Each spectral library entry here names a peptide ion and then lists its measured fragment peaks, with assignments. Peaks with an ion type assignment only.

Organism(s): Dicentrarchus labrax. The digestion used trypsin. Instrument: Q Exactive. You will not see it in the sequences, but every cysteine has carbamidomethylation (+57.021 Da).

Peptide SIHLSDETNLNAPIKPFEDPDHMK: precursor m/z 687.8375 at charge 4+
1115.48, 100% y_9
627.29, 79% y_5
997.46, 44% b_9
338.18, 42% b_3
415.21, 33% y_3
782.36, 28% b_7
653.32, 27% b_6
727.36, 23% y_12^2
339.24, 22% internal-PIK
979.44, 20% b_9-H2O
451.27, 20% b_4
865.41, 20% b_8-H2O
883.42, 17% b_8
819.90, 16% y_14^2
742.32, 15% y_6
282.18, 14% internal-API
609.28, 13% y_5-H2O
278.15, 13% y_2
320.17, 13% b_3-H2O
283.14, 13% internal-NAP
1097.47, 12% y_9-H2O
Estimated probability: 99%

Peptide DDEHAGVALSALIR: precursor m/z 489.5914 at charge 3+
559.36, 100% y_5
795.33, 43% b_8
724.29, 39% b_7
175.12, 37% y_1
472.32, 36% y_4
401.29, 32% y_3
288.20, 22% y_2
625.22, 22% b_6
143.12, 18% internal-VA-CO
110.07, 15% imm. H
201.12, 14% internal-LS
696.30, 14% a_7
568.20, 12% b_5
672.44, 12% y_6
497.16, 11% b_4
157.13, 11% internal-AL-CO
271.18, 11% y_2-NH3
228.13, 10% internal-AGV
272.16, 9% internal-ALS
159.08, 9% internal-SA
185.13, 8% internal-AL
173.13, 6% internal-LS-CO
171.11, 6% internal-VA
158.09, 6% y_1-NH3
266.12, 6% internal-HAG
102.06, 6% imm. E
706.28, 5% b_7-H2O
254.15, 5% internal-ALS-H2O
767.33, 5% a_8
Estimated probability: 99%

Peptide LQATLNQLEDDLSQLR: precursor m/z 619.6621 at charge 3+
975.47, 100% y_8
846.43, 80% y_7
503.29, 70% y_4
616.38, 62% y_5
731.40, 52% y_6
242.15, 42% b_2
1088.56, 28% y_9
175.12, 26% y_1
414.23, 24% b_4
957.47, 24% y_8-H2O
769.42, 23% b_7
752.40, 17% b_7-NH3
396.22, 17% b_4-H2O
527.32, 16% b_5
243.11, 16% internal-NQ
416.26, 15% y_3
509.31, 15% b_5-H2O
225.12, 14% b_2-NH3
288.20, 12% y_2
313.19, 12% b_3
624.33, 11% b_6-NH3
623.35, 11% b_6-H2O
751.41, 10% b_7-H2O
215.14, 10% internal-TL
641.36, 10% b_6
356.19, 9% internal-LNQ
197.13, 9% internal-TL-H2O
228.13, 9% internal-LN
201.12, 7% internal-LS
214.15, 7% a_2
329.18, 7% internal-TLN
499.32, 6% a_5
158.09, 6% y_1-NH3
243.13, 6% internal-LE
187.14, 5% internal-TL-CO
486.27, 5% y_4-NH3
216.10, 5% internal-SQ
311.17, 5% internal-TLN-H2O
271.18, 5% y_2-NH3
397.21, 5% b_4-NH3
828.42, 4% y_7-H2O
Estimated probability: 99%

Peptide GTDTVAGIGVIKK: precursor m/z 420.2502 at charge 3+
129.10, 100% y_1-H2O
147.11, 70% y_1
131.08, 66% a_2
544.38, 64% y_5
785.52, 53% y_8
714.49, 39% y_7
159.08, 39% b_2
130.09, 35% y_1-NH3
298.14, 33% internal-DTV-H2O
141.07, 31% b_2-H2O
388.29, 25% y_3
275.21, 20% y_2
88.04, 17% imm. D
584.27, 14% b_7-H2O
316.15, 11% internal-DTV
884.59, 10% y_9
256.09, 10% b_3-H2O
327.20, 9% internal-GIGV
270.18, 8% internal-IGV
228.13, 8% internal-VAG
Estimated probability: 99%